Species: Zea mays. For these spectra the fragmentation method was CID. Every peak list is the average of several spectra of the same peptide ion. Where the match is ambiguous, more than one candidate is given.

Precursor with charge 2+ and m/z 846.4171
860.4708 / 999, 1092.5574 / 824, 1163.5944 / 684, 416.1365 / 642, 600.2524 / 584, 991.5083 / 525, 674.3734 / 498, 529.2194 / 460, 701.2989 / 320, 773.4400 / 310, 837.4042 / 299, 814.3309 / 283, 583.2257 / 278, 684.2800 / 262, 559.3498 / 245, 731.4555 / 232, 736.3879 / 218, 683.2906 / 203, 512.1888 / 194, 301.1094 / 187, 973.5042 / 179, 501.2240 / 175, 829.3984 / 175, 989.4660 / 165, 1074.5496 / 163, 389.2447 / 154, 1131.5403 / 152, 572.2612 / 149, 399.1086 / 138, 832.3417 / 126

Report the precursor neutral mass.
1690.820 Da = 2 × (m/z − 1.00728).

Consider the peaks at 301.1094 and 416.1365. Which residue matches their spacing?
The gap comes to 115.0271. The residue that fits is aspartate (D), residue mass 115.0269.

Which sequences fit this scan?
DNADLATMSVDGLITR
Probability: 99%

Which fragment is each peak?
b3 at 301.1094, y3 at 389.2447, b4-NH3 at 399.1086, b4 at 416.1365, a5 at 501.2240, b5-NH3 at 512.1888, b5 at 529.2194, y5 at 559.3498, a6 at 572.2612, b6-NH3 at 583.2257, b6 at 600.2524, y6 at 674.3734, b7-H2O at 683.2906, b7-NH3 at 684.2800, b7 at 701.2989, y7 at 773.4400, b8-H2O at 814.3309, b8 at 832.3417, precursor-H2O 2+ at 837.4042, y8 at 860.4708, y9-H2O at 973.5042, y9 at 991.5083, y10-H2O at 1074.5496, y10 at 1092.5574, y11 at 1163.5944